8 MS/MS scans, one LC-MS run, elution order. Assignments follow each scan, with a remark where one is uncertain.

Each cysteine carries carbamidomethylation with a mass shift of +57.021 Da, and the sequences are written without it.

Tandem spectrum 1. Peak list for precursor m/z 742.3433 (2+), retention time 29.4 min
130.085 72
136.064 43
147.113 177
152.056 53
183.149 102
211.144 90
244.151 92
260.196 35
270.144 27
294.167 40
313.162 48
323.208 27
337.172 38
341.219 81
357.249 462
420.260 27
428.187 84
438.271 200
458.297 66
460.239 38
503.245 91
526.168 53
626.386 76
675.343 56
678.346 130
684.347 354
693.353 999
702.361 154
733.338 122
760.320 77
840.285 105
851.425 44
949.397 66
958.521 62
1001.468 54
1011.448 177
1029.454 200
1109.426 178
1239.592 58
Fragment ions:
* 147.113 = y1 +K
* 260.196 = y2 +L
* 357.249 = y3 +P
* 458.297 = y4 +T
* 626.386 = y6 +PA
* 958.521 = y10
* 526.168 = b4
* 130.085 = y1-17
* 313.162 = b3-98
* 428.187 = b4-98
* 760.320 = b8-98
* 840.285 = b8-18
* 1029.454 = b11-98
* 1109.426 = b11-18
* 1239.592 = b13-98
* 693.353 = p-98(2+)
* 733.338 = p-18(2+)
* 183.149 = int. PL-28
* 211.144 = int. PL
* 270.144 = int. PAT
ID: RS[Phospho]SDTSGSPATPLK
Assignment confidence: low, 50%
Alternatives: RSS[Phospho]DTSGSPATPLK (low, 45%)
Too few site-determining ions to place the modification firmly.
Source protein: Amyloid beta A4 precursor protein-binding family B member 1-interacting protein (APBB1IP, Q7Z5R6)

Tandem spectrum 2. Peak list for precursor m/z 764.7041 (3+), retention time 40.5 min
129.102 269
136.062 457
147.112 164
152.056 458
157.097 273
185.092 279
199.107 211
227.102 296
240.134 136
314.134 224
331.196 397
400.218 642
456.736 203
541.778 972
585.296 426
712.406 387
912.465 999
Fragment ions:
* 147.112 = y1 +K
* 331.196 = y3 +PS
* 185.092 = b2 +SP
* 314.134 = b3 +E
* 912.465 = b8
* 456.736 = b8(2+)
* 129.102 = y1-18
* 400.218 = y4-98
* 541.778 = y11-98(2+)
* 585.296 = y12-98(2+)
* 157.097 = a2
* 199.107 = int. PE-28
* 227.102 = int. PE
ID: SPEKIEEVLSPEGSPSKS[Phospho]PSK
Assignment confidence: fairly high, 85%
Alternatives: none close
Calculated monoisotopic mass: 2291.0934 Da | Source protein: Gamma-adducin (ADD3, Q9UEY8)

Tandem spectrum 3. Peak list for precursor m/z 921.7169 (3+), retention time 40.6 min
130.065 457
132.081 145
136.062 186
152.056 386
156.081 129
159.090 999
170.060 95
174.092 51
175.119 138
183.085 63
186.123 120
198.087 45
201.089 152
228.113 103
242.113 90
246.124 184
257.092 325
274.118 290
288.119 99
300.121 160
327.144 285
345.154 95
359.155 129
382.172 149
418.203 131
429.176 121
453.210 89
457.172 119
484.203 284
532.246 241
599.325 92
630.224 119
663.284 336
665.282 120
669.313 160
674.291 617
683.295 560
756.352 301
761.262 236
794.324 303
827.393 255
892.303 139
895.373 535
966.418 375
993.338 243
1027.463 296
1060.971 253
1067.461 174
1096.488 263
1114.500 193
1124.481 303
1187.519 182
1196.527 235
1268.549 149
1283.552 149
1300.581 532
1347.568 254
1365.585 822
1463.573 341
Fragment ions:
* 175.119 = y1 +R
* 630.224 = y5
* 761.262 = y6 +M
* 892.303 = y7 +M
* 993.338 = y8 +T
* 1463.573 = y14
* 274.118 = b2 +WS
* 345.154 = b3 +A
* 1300.581 = b13
* 1067.461 = b22(2+)
* 1124.481 = b23(2+) +N
* 418.203 = y4-98
* 532.246 = y5-98
* 663.284 = y6-98
* 794.324 = y7-98
* 895.373 = y8-98
* 966.418 = y9-98
* 1268.549 = y13-98
* 1365.585 = y14-98
* 683.295 = y14-98(2+)
* 1060.971 = y22-98(2+)
* 1096.488 = y23-98(2+)
* 1196.527 = y25-98(2+)
* 327.144 = b3-18
* 1283.552 = b13-17
* 246.124 = a2
* 186.123 = int. GK
* 242.113 = int. PGS
* 288.119 = int. SAE
* 359.155 = int. SAEA
* 484.203 = int. PSPSD
* 159.090 = imm W
ID: WSAEASGKPSPSDPGSGTATMMNSSS[Phospho]R
Assignment confidence: low, 45%
Alternatives: WSAEASGKPSPSDPGSGTATMMNSS[Phospho]SR (very low, 30%); WSAEASGKPSPSDPGSGTATMMNS[Phospho]SSR (very low, 25%)
Too few site-determining ions to place the modification firmly.
Source protein: Transport and Golgi organization protein 1 homolog (MIA3, Q5JRA6)

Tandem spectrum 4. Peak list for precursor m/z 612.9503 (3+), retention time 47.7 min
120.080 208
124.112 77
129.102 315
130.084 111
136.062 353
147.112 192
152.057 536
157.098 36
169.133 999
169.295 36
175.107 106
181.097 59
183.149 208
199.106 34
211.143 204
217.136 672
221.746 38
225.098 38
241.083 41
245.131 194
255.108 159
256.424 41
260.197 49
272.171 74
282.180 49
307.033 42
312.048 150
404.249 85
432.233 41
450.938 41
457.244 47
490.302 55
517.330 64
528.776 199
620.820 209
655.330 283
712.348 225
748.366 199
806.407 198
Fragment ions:
* 147.112 = y1 +K
* 260.197 = y2 +L
* 404.249 = y4 +GS
* 517.330 = y5 +I
* 806.407 = y7 +CE
* 528.776 = y9(2+) +HL
* 620.820 = y11(2+) +PS
* 245.131 = b2 +LM
* 129.102 = y1-18
* 130.084 = y1-17
* 655.330 = y12-98(2+)
* 712.348 = y13-98(2+)
* 217.136 = a2
ID: LMANS[Phospho]PSHLCEIGSLK
Assignment confidence: high, 99%
Alternatives: none close
Calculated monoisotopic mass: 1835.8311 Da | Source protein: SET-binding protein (SETBP1, Q9Y6X0)

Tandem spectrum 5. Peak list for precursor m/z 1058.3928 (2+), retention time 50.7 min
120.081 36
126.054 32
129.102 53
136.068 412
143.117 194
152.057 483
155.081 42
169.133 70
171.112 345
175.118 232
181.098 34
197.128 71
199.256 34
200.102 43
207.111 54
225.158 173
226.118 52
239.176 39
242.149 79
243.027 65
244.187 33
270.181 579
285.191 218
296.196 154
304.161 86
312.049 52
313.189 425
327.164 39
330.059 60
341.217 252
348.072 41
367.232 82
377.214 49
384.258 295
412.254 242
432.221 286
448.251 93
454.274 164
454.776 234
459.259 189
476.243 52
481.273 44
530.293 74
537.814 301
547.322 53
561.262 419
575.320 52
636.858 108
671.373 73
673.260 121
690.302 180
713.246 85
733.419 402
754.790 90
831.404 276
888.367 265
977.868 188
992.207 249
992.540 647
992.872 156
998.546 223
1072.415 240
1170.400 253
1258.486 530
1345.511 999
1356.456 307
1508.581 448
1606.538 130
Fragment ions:
* 175.118 = y1 +R
* 304.161 = y2 +E
* 432.221 = y3 +Q
* 561.262 = y4 +E
* 690.302 = y5 +E
* 171.112 = b2 +GL
* 270.181 = b3 +V
* 341.217 = b4 +A
* 412.254 = b5 +A
* 575.320 = b6 +Y
* 888.367 = y7-98
* 1170.400 = y9-98
* 1356.456 = y11-98
* 1606.538 = y13-98
* 143.117 = a2
* 384.258 = a5
* 547.322 = a6
* 242.149 = int. VAA
ID: GLVAAYSGES[Phospho]DS[Phospho]EEEQER
Assignment confidence: fairly high, 95%
Alternatives: none close
Calculated monoisotopic mass: 2114.7719 Da | Source protein: RNA-binding protein 10 (RBM10, P98175)

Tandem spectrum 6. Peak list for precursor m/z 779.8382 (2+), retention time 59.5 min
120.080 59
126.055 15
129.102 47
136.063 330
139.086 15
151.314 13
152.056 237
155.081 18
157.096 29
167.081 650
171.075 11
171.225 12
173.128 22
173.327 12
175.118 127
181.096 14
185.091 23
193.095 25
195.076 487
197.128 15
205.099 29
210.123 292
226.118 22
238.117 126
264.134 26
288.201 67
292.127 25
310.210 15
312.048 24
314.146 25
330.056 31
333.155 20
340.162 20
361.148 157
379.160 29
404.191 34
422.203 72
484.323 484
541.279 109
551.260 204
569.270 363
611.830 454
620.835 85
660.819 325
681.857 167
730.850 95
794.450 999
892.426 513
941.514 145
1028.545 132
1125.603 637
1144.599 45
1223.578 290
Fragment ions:
* 175.118 = y1 +R
* 288.201 = y2 +L
* 484.323 = y4 +PV
* 892.426 = y8
* 1223.578 = y11 +PSF
* 660.819 = y12(2+) +P
* 794.450 = y8-98
* 941.514 = y9-98
* 1028.545 = y10-98
* 1125.603 = y11-98
* 611.830 = y12-98(2+)
* 238.117 = b3-98
* 422.203 = b5-98
* 569.270 = b6-98
* 730.850 = p-98(2+)
* 157.096 = int. PS-28
* 167.081 = int. PS-18
* 185.091 = int. PS
* 197.128 = int. PV
* 310.210 = int. PVL
* 120.080 = imm F
ID: AS[Phospho]PPSFPSGS[Phospho]PVLR
Assignment confidence: fairly high, 90%
Alternatives: AS[Phospho]PPSFPS[Phospho]GSPVLR (very low, 10%)
Too few site-determining ions to place the modification firmly.
Calculated monoisotopic mass: 1557.6630 Da | Source protein: Protein FAM117A (FAM117A, Q9C073)

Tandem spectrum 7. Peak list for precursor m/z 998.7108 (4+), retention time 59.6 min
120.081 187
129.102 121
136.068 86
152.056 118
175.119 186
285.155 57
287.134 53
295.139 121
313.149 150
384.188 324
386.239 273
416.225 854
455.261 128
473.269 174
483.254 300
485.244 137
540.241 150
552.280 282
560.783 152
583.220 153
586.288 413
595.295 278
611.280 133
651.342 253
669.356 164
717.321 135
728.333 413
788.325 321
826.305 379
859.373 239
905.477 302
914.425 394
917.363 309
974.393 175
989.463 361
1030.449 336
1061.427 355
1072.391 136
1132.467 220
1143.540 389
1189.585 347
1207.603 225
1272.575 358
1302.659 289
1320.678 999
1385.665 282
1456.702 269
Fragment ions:
* 175.119 = y1 +R
* 416.225 = y4 +PGS
* 583.220 = y5 +S[Phospho]
* 826.305 = y8 +GGE
* 1072.391 = y10 +DM
* 386.239 = b4
* 473.269 = b5 +S
* 905.477 = b9
* 560.783 = b11(2+) +NT
* 1207.603 = b12 +S
* 1320.678 = b13 +I
* 485.244 = y5-98
* 728.333 = y8-98
* 859.373 = y9-98
* 974.393 = y10-98
* 1061.427 = y11-98
* 1132.467 = y12-98
* 455.261 = b5-18
* 552.280 = b11-17(2+)
* 1189.585 = b12-18
* 595.295 = b12-18(2+)
* 1302.659 = b13-18
* 285.155 = int. NAV
* 287.134 = int. TNA
* 295.139 = int. PTN-18
* 313.149 = int. PTN
* 384.188 = int. PTNA
* 483.254 = int. PTNAV
* 120.081 = imm F
ID: KSAVSPSTFNTSIPTNAVSVVSSVDSAQASDMGGES[Phospho]PGSR
Assignment confidence: fairly high, 90%
Alternatives: none close
Calculated monoisotopic mass: 3990.8154 Da | Source protein: Lipopolysaccharide-responsive and beige-like anchor protein (LRBA, P50851)

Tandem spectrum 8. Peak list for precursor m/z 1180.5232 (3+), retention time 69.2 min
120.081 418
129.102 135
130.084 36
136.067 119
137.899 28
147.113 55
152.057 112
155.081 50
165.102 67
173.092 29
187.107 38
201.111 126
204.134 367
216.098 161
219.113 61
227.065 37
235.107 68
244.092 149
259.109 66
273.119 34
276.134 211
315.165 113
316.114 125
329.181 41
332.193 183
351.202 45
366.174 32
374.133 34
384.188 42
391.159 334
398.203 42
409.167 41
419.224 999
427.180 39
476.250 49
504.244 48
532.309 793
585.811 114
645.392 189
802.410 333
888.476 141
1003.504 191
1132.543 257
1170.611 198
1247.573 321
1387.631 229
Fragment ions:
* 147.113 = y1 +K
* 204.134 = y2 +G
* 332.193 = y3 +Q
* 419.224 = y4 +S
* 532.309 = y5 +L
* 645.392 = y6 +I
* 888.476 = y8 +DQ
* 1003.504 = y9 +D
* 1132.543 = y10 +E
* 1247.573 = y11 +D
* 276.134 = b2 +FQ
* 391.159 = b3 +D
* 504.244 = b4 +L
* 129.102 = y1-18
* 130.084 = y1-17
* 187.107 = y2-17
* 315.165 = y3-17
* 201.111 = y4-18(2+)
* 1387.631 = y13-98
* 259.109 = b2-17
* 374.133 = b3-17
* 476.250 = a4
* 216.098 = int. SQ
* 219.113 = int. FA
* 235.107 = int. SF
* 244.092 = int. QD
* 273.119 = int. SQG
* 316.114 = int. AED
* 329.181 = int. ISQ
* 120.081 = imm F
ID: FQDLSEGSSISQLSFAEDIS[Phospho]ADEDDQILSQGK
Assignment confidence: medium, 70%
Alternatives: none close

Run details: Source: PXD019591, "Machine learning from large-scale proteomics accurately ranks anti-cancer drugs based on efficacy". Sample organism: Homo sapiens. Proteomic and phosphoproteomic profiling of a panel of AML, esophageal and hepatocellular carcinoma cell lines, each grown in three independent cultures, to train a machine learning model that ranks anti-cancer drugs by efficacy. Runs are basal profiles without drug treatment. Urea lysis, trypsin digestion, Oasis HLB desalting, TiO2 phosphopeptide enrichment; LC-MS/MS on Dionex UltiMate 3000 with Q Exactive Plus, 60 min gradient, data-dependent HCD acquisition. Sample conditions: material: cancer cell line. Proteolytic enzyme: trypsin. Tandem mass spectra were obtained on Q Exactive Plus.